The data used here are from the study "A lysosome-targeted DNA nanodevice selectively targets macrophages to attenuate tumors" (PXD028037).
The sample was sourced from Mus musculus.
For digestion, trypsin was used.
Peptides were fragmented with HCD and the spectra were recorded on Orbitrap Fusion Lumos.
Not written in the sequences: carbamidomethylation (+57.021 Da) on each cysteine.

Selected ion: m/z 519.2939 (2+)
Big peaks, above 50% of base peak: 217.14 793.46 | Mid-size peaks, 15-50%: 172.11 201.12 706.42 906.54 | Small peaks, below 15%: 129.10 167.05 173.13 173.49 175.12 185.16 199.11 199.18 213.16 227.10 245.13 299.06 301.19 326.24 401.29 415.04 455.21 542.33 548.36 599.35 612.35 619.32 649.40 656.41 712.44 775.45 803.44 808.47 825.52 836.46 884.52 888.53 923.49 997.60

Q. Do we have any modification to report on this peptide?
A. No modifications to list.

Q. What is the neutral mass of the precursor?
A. Mass (neutral) 1036.573 Da, computed as (m/z − 1.00728) × 2.

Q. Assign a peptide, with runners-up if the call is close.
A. MLSGTFLLR
Confidence in the match: 99%
Other candidates: none

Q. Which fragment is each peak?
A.
175.12 y1
217.14 a2
245.13 b2
401.29 y3
548.36 y4
649.40 y5
706.42 y6
775.45 y7-H2O
793.46 y7
888.53 y8-H2O
906.54 y8
Further peaks fit a co-eluting peptide: ISMPEIDLNLKGPK, charge 3, m/z 518.96; its peaks: b2 201.12, y3 301.19, y6 656.41, y8 884.52, y9 997.60